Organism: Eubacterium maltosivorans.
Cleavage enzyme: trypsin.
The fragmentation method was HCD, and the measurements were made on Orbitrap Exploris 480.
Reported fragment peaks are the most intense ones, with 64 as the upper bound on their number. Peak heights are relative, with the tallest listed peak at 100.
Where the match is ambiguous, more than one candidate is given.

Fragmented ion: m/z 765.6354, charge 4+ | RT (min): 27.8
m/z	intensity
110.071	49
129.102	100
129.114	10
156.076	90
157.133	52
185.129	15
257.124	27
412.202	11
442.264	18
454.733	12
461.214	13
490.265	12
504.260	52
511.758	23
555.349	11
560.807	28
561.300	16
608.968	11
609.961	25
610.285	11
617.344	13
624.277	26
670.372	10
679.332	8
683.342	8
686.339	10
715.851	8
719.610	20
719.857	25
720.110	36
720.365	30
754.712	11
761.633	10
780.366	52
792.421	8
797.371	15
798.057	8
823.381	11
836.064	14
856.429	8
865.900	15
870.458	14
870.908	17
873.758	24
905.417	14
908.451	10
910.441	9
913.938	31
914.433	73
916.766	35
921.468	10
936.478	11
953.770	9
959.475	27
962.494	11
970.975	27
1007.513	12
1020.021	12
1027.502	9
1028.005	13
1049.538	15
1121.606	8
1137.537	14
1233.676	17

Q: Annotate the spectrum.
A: imm(H) (110.071) | y1 (156.076) | a2 (157.133) | b2 (185.129) | y2 (257.124) | b4 (442.264) | y8^2+ (454.733) | y4 (461.214) | b9^2+ (504.260) | y9^2+ (511.758) | b5 (555.349) | b10^2+ (560.807) | b11^2+ (617.344) | y5 (624.277) | b6 (670.372) | y26^4+ (719.610) | y26^4+ iso1 (719.857) | y26^4+ iso2 (720.110) | y26^4+ iso3 (720.365) | y7 (780.366) | b8 (870.458) | y17-NH3^2+ (905.417) | y8 (908.451) | y17^2+ (913.938) | b18^2+ (962.494) | b9 (1007.513) | b11 (1233.676)

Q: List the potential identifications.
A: {"AIKELDEAHILPHGGDQVNNKGVYGFTH": "99%"}